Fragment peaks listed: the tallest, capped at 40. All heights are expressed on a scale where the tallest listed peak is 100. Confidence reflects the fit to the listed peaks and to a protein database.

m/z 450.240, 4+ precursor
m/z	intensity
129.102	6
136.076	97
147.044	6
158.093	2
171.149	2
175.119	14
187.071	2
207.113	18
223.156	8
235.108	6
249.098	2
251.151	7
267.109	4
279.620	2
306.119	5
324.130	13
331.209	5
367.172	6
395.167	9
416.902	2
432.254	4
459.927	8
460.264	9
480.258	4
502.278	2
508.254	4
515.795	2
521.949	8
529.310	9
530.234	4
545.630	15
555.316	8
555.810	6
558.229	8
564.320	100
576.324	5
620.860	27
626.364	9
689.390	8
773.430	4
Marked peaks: 175.119: y1 +R | 331.209: y3 +GV | 432.254: y4 +T | 529.310: y5 +P | 626.364: y6 +P | 773.430: y7 +F | 515.795: y9^2+ +TR | 564.320: y10^2+ +P | 620.860: y11^2+ +L | 689.390: y12^2+ +H | 459.927: y12^3+ | 521.949: y14^3+ +GE | 545.630: y15^3+ +A | 235.108: b2 +YA | 558.229: b5 +GEH | 279.620: b5^2+ | 158.093: y1-17 | 555.316: y10-18^2+ | 555.810: y10-17^2+ | 207.113: a2 | 530.234: a5 | 187.071: GE internal | 223.156: HL-28 internal | 249.098: EH-18 internal | 251.151: HL internal | 267.109: EH internal | 306.119: GEH-18 internal | 324.130: GEH internal | 395.167: AGEH internal | 502.278: PTRF internal | 136.076: Imm-Y | 460.264: y12^3+ iso1
Likeliest peptide: YAGEHLPTRFPPTGVR, low, 50%; else YAGEHIPTRFPPTGVR, low, 50%
Neutral mass: 1796.931 Da

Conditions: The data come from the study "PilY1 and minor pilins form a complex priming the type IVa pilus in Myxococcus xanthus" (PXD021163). Species sampled: Myxococcus xanthus DK 1622. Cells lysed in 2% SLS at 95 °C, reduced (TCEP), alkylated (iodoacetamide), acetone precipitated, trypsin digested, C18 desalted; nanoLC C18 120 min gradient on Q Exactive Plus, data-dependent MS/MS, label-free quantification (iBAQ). Recorded for this sample: strain: DK1622 derivative. Peptides were produced with trypsin as the protease.